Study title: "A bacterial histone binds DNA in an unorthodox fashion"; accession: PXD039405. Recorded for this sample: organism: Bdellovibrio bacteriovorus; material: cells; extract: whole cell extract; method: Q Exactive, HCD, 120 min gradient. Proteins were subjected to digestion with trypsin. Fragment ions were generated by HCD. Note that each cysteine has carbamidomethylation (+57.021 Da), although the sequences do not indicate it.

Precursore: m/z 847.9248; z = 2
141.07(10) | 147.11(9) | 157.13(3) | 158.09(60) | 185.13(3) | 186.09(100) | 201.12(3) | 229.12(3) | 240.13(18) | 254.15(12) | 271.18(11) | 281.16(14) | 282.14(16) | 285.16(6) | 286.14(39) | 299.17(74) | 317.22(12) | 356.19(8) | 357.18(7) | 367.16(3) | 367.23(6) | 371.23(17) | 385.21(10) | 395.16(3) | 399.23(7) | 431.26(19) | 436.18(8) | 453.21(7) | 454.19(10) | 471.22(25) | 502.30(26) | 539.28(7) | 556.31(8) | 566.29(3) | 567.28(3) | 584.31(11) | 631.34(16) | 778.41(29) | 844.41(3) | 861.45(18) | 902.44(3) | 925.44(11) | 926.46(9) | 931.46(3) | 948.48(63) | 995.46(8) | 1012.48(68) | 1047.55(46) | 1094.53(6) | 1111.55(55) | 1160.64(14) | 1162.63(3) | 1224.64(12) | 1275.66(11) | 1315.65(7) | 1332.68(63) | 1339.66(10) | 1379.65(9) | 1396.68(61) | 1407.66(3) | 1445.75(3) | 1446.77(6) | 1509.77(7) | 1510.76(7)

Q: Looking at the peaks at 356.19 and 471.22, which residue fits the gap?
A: Difference 115.03, in line with aspartate (D) (residue mass 115.03).

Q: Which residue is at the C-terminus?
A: Residue: lysine (K).

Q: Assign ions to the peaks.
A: 147.11 [y1 +K]; 317.22 [y3 +GL]; 431.26 [y4 +N]; 502.30 [y5 +A]; 631.34 [y6 +E]; 778.41 [y7 +F]; 925.44 [y8 +M(ox)]; 1012.48 [y9 +S]; 1111.55 [y10 +V]; 1224.64 [y11 +I]; 1339.66 [y12 +D]; 1396.68 [y13 +G]; 1509.77 [y14 +I]; 186.09 [b2 +NA]; 299.17 [b3 +I]; 356.19 [b4 +G]; 471.22 [b5 +D]; 584.31 [b6 +I]; 861.45 [y8-CH4SO]; 948.48 [y9-CH4SO]; 995.46 [y9-NH3]; 1047.55 [y10-CH4SO]; 1094.53 [y10-NH3]; 1160.64 [y11-CH4SO]; 1275.66 [y12-CH4SO]; 1332.68 [y13-CH4SO]; 1379.65 [y13-NH3]; 281.16 [b3-H2O]; 282.14 [b3-NH3]; 453.21 [b5-H2O]; 454.19 [b5-NH3]; 566.29 [b6-H2O]; 567.28 [b6-NH3]; 158.09 [a2]; 271.18 [a3]; 556.31 [a6]; 157.13 [internal AI-CO]; 185.13 [internal AI]; 201.12 [internal DI-CO]; 229.12 [internal DI]; 285.16 [internal NGL]; 286.14 [internal IGD]; 357.18 [internal AIGD]; 385.21 [internal GDIV]; 399.23 [internal IGDI]

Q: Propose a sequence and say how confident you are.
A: NAIGDIVSM(ox)FEANGLK (prob. 0.99)

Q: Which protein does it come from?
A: Nucleoside diphosphate kinase (ndk, Q6MGU4, Bdellovibrio bacteriovorus), residues 18 to 33.

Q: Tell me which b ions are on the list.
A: b2, b3, b4, b5 and b6.

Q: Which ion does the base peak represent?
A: m/z 186.09, ion b2, the first 2 residues (NA), charge 1+.

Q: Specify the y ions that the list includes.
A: y1, y3, y4, y5, y6, y7, y8, y9, y10, y11, y12, y13 and y14.